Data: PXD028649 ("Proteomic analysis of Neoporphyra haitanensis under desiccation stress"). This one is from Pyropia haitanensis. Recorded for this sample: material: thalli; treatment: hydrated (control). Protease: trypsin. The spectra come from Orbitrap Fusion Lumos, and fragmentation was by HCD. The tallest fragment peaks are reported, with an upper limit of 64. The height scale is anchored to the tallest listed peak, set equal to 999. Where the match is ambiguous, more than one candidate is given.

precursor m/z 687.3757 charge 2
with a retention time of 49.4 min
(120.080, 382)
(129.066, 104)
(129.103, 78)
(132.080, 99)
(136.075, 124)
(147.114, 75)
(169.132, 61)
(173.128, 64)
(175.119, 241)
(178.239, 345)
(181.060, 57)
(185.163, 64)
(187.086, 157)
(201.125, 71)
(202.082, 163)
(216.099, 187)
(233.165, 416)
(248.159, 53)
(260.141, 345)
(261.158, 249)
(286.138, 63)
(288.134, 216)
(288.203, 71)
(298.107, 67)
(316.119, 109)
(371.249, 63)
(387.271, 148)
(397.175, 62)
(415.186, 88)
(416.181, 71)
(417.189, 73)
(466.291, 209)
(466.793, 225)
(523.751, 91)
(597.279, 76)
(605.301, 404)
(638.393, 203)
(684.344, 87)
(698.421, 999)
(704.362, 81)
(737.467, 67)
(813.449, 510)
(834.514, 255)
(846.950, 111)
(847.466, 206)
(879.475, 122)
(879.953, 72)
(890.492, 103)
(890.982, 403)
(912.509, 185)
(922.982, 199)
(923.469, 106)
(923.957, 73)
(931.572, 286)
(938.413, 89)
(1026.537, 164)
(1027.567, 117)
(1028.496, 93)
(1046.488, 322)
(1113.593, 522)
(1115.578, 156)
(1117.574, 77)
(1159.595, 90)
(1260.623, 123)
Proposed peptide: FLSNVDPVDVLR, probability 0.99
Calculated mass: 1372.7351 Da; Precursor error: +1.3 ppm; Share of listed intensity explained: 33%; Source protein: Uncharacterized protein (I4F81_010617, A0ACC3CEC1); Protein positions: 251-262; Residues the ladder does not order: F1-L2, S3-N4, P7-D9
Labelled peaks:
y6: 698.421
y10: 1113.593
y7: 813.449
a2: 233.165
imm F: 120.080
b2: 261.158
y1: 175.119
y8: 912.509
y3: 387.271
y2: 288.203